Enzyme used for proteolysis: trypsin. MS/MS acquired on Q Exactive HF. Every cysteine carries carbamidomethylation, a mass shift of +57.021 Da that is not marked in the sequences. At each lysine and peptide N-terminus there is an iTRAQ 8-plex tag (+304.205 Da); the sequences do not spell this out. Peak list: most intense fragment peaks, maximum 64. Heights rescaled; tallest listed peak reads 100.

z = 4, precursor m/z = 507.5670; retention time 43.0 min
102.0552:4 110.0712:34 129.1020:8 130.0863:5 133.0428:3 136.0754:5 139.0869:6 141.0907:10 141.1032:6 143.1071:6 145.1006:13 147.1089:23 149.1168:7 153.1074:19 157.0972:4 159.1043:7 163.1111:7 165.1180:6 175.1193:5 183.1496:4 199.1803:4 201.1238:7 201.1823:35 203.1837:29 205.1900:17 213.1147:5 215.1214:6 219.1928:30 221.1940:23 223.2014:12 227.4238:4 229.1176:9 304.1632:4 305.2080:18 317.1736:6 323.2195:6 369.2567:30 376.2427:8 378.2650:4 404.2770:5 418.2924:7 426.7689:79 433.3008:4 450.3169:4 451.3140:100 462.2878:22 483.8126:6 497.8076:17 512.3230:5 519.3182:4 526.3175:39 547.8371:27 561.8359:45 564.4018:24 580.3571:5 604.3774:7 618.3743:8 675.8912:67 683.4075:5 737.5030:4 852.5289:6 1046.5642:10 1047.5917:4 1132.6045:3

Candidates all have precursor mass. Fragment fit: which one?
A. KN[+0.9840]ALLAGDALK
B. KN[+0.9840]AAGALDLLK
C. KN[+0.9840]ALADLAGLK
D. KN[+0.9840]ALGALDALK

Selected: B, KN[+0.9840]AAGALDLLK. b and y ions matched in the spectrum: 7 for A, 12 for B, 7 for C and 7 for D.

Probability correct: 0.99
Fragment assignments:
mz,ion
451.3140,y1
426.7689,b2 2+
675.8912,b8 2+
561.8359,b6 2+
526.3175,b5 2+
369.2567,b1 2+
564.4018,y2
462.2878,b3 2+
305.2080,cleaved tag
497.8076,b4 2+
229.1176,int(LD)
618.3743,b7 2+
852.5289,b2
433.3008,y1-H2O
737.5030,b1